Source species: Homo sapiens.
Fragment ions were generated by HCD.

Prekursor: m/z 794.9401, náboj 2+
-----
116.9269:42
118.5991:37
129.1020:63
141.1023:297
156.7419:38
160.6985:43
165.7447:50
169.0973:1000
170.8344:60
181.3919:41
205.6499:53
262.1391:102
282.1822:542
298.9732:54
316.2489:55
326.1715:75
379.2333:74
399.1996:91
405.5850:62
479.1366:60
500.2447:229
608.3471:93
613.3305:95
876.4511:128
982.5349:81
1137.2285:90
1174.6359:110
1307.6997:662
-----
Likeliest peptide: PALPLDQLQITHKD (0.99)
PTMs: none
Mass error: +2.3 ppm
Share of listed intensity explained: 75%
Backbone bonds with an ion: 8 of 13
Neutral mass: 1587.866 Da
Fragment ions: 262.1391 y2, 399.1996 y3, 500.2447 y4, 613.3305 y5, 982.5349 y8, 1307.6997 y11, 169.0973 b2, 282.1822 b3, 379.2333 b4, 141.1023 a2, 326.1715 int. PLD